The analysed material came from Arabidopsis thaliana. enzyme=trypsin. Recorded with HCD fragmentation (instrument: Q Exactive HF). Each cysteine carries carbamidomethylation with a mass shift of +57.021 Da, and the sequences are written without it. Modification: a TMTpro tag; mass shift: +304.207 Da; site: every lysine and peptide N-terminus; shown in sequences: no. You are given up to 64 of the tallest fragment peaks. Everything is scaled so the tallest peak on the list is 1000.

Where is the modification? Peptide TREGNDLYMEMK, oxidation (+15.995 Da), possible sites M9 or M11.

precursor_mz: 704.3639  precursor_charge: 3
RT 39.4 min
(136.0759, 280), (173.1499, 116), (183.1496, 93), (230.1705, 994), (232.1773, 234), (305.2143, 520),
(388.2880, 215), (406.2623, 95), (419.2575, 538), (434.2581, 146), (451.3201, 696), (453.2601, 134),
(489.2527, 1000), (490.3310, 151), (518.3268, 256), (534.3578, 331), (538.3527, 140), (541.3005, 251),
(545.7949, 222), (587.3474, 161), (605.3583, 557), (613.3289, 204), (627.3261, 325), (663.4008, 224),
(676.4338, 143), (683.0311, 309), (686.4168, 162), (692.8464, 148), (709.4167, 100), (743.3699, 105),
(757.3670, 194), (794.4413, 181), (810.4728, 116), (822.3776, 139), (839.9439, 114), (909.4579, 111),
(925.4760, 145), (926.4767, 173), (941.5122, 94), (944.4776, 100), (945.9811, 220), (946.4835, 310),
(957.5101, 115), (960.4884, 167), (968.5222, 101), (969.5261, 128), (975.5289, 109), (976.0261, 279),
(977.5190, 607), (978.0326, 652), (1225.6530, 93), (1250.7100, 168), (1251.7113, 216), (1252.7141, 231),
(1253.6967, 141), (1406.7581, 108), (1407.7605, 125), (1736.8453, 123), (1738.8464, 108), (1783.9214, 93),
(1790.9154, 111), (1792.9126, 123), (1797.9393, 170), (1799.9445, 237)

Position of the modification: M11. Written out: TREGNDLYMEM(+15.99)K. Modification at M11 explains b9^2 at 692.8464 and b10^2 at 757.3670; modification at M9 does not.

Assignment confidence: almost certain
Fragment ions: 489.25 [b6^2] | 451.32 [y1] | 305.21 [cleaved tag] | 534.36 [y2-CH4SO] | 627.33 [b8^2] | 683.03 [precursor-CH4SO^3] | 136.08 [imm. Y] | 663.40 [y3-CH4SO] | 545.79 [b7^2] | 757.37 [b10^2] | 794.44 [y4-CH4SO] | 692.85 [b9^2] | 822.38 [b11-NH3^2] | 957.51 [y5-CH4SO] | 406.26 [b1]